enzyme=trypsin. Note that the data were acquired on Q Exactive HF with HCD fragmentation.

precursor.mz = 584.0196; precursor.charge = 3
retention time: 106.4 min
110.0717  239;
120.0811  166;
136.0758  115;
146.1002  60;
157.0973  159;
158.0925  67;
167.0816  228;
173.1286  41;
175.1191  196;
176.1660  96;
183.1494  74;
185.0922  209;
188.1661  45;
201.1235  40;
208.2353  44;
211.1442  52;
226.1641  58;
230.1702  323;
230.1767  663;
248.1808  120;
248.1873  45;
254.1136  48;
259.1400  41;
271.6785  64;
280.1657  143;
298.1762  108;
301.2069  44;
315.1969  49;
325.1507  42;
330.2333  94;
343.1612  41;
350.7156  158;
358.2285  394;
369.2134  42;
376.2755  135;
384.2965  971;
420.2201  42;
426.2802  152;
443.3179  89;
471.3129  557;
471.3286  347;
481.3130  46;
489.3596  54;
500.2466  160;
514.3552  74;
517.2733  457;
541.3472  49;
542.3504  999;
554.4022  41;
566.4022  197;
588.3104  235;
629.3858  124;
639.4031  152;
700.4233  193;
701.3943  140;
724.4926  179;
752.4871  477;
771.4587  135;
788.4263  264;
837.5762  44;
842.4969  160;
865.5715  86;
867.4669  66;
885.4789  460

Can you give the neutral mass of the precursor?
M = (m/z − 1.00728) × 3 = 1749.037 Da.

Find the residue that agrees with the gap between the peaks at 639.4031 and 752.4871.
The spacing of 113.0840 matches leucine or isoleucine (L/I), whose residue mass is 113.0841.

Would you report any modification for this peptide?
Yes - a TMT 6/10/11-plex tag on the N-terminus.

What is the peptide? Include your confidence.
[TMT6plex]-QLAPLLPSLAPSSAR
Confidence: 99%

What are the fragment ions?
542.3504 -> b3 | 471.3129 -> b2 | 752.4871 -> b5 | 885.4789 -> y9 | 517.2733 -> y5 | 358.2285 -> b1 | 230.1702 -> cleaved tag | 788.4263 -> y8 | 588.3104 -> y6 | 167.0816 -> PS-18 internal | 185.0922 -> PS internal | 175.1191 -> y1 | 724.4926 -> a5 | 500.2466 -> y5-17 | 157.0973 -> PS-28 internal | 639.4031 -> b4 | 280.1657 -> LPS-18 internal | 701.3943 -> y7 | 298.1762 -> LPS internal | 330.2333 -> a1 | 443.3179 -> a2 | 865.5715 -> b6 | 183.1494 -> PL-28 internal | 514.3552 -> a3 | 158.0925 -> y1-17 | 867.4669 -> y9-18 | 211.1442 -> PL internal | 837.5762 -> a6 | 420.2201 -> y4 | 369.2134 -> PSLA internal | 259.1400 -> y5^2+ | 173.1286 -> SL-28 internal | 343.1612 -> APSS internal | 201.1235 -> SL internal

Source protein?
Heterogeneous nuclear ribonucleoprotein D-like (HNRNPDL, O14979), residues 37 to 51.

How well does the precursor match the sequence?
Error +1.0 ppm vs. calculated m/z 584.0190.

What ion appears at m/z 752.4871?
That peak, m/z 752.4871, is b5: the first 5 residues (QLAPL), charge 1+.